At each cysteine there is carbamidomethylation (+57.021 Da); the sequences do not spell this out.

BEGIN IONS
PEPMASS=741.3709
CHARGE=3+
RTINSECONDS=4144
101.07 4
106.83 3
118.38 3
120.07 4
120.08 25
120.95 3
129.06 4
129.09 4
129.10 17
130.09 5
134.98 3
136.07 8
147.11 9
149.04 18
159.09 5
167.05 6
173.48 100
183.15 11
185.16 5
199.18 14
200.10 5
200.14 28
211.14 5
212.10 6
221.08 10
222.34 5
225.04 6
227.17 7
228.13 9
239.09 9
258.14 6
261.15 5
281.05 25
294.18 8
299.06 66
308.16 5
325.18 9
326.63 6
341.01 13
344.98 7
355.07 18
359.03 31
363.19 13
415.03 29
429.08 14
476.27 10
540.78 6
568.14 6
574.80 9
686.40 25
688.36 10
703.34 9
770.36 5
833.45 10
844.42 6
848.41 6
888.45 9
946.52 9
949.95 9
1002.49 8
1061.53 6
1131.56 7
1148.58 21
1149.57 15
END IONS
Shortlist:
1) NPLTFKDEQFNSDPILSEK - 99%
Mods: none; Chemical formula: C99H152N24O34; Mass error: +0.3 ppm; Matched intensity: 22%; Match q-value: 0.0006; From protein: Interferon-induced 44-like protein (ROHU_025922, A0A498MJG2); Protein positions: 28-46; Taxon: Labeo rohita; Order not shown by the fragments: N1-P2, T4-Q9, S12-D13, P14-I15, S17-E18
Ion assignments:
101.07: imm(Q)
120.08: imm(F)
129.10: y1-H2O
130.09: y1-NH3
147.11: y1
212.10: b2
258.14: y2-H2O
308.16: b3-NH3
325.18: b3
363.19: y3
476.27: y4
686.40: y6
888.45: y8
1002.49: y9
1131.56: y10-H2O
1149.57: y10

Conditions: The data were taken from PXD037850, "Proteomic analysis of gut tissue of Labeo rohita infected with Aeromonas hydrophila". The biological material was derived from Labeo rohita. Sample details: material: intestine tissue; treatment: vehicle (PBS injection); time: 48 hours post infection. Protease used: trypsin. Measured on Orbitrap Fusion (HCD).